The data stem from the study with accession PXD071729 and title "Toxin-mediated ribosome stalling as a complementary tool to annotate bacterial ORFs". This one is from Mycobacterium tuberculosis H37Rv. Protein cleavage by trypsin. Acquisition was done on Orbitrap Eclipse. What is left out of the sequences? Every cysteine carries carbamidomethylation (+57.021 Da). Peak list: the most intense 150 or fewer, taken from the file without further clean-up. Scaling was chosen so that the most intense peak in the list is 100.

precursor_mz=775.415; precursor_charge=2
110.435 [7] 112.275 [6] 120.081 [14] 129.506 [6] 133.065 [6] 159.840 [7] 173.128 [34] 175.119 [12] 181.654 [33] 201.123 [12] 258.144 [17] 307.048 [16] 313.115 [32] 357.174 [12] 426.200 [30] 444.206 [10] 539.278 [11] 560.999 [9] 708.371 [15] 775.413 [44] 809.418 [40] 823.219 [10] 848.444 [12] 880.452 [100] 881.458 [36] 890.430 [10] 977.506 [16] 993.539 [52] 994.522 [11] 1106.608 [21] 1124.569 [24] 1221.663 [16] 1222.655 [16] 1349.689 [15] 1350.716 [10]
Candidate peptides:
- SIGADLIATIEGFSR | 99%
Modifications: none
Matched intensity: 68%
Backbone bonds with an ion: 9 of 14
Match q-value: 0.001
Protein match: Putative acyltransferase Rv0859 (fadA, O53871)
Species: Mycobacterium tuberculosis
Cleavage: one end was not made by the enzyme
Residues the ladder does not order: S1-I2, I10-S14
Peak annotations: 175.119 (y1), 708.371 (y6), 809.418 (y7), 880.452 (y8), 993.539 (y9), 1106.608 (y10), 1221.663 (y11), 1349.689 (y13), 201.123 (b2), 258.144 (b3), 444.206 (b5), 426.200 (b5-H2O), 539.278 (b6-H2O), 173.128 (a2), 775.413 (prec^2), 357.174 (int. IGAD), 120.081 (immonium F), 881.458 (y8+i)